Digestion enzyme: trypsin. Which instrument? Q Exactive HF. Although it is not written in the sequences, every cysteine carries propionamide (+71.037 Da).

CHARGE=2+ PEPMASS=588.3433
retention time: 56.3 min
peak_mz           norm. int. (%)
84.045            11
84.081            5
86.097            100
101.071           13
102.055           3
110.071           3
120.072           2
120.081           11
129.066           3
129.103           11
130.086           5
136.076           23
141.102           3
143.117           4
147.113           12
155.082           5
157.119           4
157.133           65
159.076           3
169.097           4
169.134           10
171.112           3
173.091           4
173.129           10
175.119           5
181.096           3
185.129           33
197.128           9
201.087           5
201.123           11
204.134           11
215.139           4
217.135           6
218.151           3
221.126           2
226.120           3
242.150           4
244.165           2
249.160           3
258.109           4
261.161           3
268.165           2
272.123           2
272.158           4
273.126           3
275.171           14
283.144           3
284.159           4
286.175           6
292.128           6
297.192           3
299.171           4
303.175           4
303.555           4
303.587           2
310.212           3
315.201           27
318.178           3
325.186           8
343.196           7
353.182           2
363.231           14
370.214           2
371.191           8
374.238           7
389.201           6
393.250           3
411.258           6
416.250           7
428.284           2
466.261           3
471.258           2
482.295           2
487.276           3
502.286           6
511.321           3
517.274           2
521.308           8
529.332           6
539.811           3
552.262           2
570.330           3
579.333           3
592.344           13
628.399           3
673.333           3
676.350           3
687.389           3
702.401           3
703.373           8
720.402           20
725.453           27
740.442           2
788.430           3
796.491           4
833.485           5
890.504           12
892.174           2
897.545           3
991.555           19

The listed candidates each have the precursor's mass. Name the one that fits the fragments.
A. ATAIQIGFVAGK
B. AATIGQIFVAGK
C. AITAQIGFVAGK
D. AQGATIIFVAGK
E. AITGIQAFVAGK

Result: E, AITGIQAFVAGK.

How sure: very strong
Annotation:
- 84.045: immonium Q-NH3
- 84.081: immonium K-NH3
- 86.097: immonium L/I
- 101.071: immonium Q
- 120.081: immonium F
- 129.066: int(AG)
- 129.103: y1-H2O
- 130.086: y1-NH3
- 143.117: int(GI-CO)
- 147.113: y1
- 157.133: a2
- 159.076: int(TG)
- 171.112: int(GI)
- 185.129: b2
- 197.128: int(IT-H2O)
- 204.134: y2
- 215.139: int(IT)
- 242.150: int(IQ)
- 268.165: b3-H2O
- 272.158: int(ITG)
- 275.171: y3
- 286.175: b3
- 299.171: int(GIQ)
- 318.178: int(AFV)
- 325.186: b4-H2O
- 343.196: b4
- 374.238: y4
- 487.276: y10-H2O²⁺
- 521.308: y5
- 579.333: precursor-H2O²⁺
- 592.344: y6
- 703.373: y7-NH3
- 720.402: y7
- 833.485: y8
- 890.504: y9
- 991.555: y10
Further peaks fit a co-eluting peptide: ISSTLYQATAPVLTPAK (3+, m/z 587.67): b2 201.123, y2 218.151, y3 315.201, b4 389.201, y4 416.250, b5 502.286, y5 529.332, y6 628.399, y7 725.453, y8 796.491